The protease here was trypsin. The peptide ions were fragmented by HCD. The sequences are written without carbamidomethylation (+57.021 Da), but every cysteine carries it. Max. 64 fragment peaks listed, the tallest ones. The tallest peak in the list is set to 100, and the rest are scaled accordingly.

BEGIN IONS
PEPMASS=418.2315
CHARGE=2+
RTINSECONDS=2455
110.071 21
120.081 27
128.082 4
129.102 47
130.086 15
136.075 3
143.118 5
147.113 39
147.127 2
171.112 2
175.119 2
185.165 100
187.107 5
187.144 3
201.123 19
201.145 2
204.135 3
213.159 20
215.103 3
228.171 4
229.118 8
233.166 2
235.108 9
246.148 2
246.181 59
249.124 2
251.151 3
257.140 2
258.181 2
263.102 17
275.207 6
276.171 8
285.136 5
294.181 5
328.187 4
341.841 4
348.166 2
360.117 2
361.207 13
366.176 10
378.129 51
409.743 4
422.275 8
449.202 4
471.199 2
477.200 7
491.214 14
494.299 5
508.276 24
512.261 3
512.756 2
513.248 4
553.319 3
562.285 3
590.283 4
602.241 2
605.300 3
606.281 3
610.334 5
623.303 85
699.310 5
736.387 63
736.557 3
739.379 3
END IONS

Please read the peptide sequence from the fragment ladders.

With a charge of 2+, the precursor at m/z 418.2315 amounts to 834.448 Da as a neutral molecule.

y ions, from the C-terminus, starting at water plus a proton (19.018):
y1 147.113: +128.095 = K
y2 246.181: +99.068 = V
y3 361.207: +115.026 = D
y4 508.276: +147.069 = F
y5 623.303: +115.027 = D
y6 736.387: +113.084 = L/I
From the last y ion to the intact peptide (MH+): 99.07 = V

From a start of one proton (1.007), the b ions read from the N-terminal end:
b2 213.159: +212.152 = a gap that fits L/I + V (order open)
b3 328.187: +115.028 = D
b5 590.283: +262.096 = a gap that fits D + F, or M + M (order open)
Gap between the last b ion and the whole peptide (MH+, less water): 227.16 = a gap that fits K + V (order open)

VLDFDVK is the matched peptide, and its calculated mass is 834.449 Da. Note that the steps do not separate L from I.

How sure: 99%
Interpreted peaks: 147.113 is y1, 246.181 is y2, 361.207 is y3, 508.276 is y4, 623.303 is y5, 736.387 is y6, 213.159 is b2, 328.187 is b3, 590.283 is b5, 129.102 is y1-H2O, 130.086 is y1-NH3, 228.171 is y2-H2O, 606.281 is y5-NH3, 185.165 is a2, 562.285 is a5, 187.107 is int DV-CO, 215.103 is int DV, 235.108 is int DF-CO, 263.102 is int DF, 378.129 is int DFD, 477.200 is int DFDV, 491.214 is int LDFD, 120.081 is imm(F)
Likely also present: DLHFEGMFKK, charge 3, m/z 417.88; its peaks: 229.118 is b2, 275.207 is y2, 366.176 is b3, 422.275 is y3, 513.248 is b4, 553.319 is y4, 610.334 is y5, 699.310 is b6, 739.379 is y6